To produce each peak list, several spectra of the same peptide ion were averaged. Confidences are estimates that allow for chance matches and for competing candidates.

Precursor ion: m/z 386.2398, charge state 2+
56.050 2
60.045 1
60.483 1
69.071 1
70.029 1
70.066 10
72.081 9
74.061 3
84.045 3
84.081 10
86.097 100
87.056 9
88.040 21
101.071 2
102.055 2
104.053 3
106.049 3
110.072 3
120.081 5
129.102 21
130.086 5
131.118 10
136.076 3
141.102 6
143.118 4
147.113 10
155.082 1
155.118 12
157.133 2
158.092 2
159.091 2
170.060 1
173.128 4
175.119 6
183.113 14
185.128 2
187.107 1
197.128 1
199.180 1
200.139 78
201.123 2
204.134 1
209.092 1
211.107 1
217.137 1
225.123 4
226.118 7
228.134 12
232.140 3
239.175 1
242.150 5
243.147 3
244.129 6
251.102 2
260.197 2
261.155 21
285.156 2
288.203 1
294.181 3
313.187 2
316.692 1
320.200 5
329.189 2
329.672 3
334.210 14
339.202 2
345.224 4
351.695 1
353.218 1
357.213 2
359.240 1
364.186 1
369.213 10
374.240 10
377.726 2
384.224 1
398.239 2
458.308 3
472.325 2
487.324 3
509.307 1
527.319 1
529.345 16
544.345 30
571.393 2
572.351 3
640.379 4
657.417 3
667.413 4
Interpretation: NIGLLNK (very high)
Mods: none | Calculated monoisotopic mass: 770.4650 Da | Share of listed intensity explained: 55% | Organism: Escherichia coli | Residues the ladder does not order: N1-I2
Interpreted peaks:
86.10  imm L/I
200.14  a2+
544.35  y5+
129.10  y1-H2O+
261.16  y2+
228.13  b2+
84.08  imm K-NH3
374.24  y3+
147.11  y1+
87.06  a1+
244.13  y2-NH3+
130.09  y1-NH3+
487.32  y4+
243.15  y2-H2O+
285.16  b3+
357.21  y3-NH3+
398.24  b4+
377.73  precursor-NH3++
527.32  y5-NH3+
211.11  b2-NH3+

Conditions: This one is from Escherichia coli. Ions fragmented via HCD.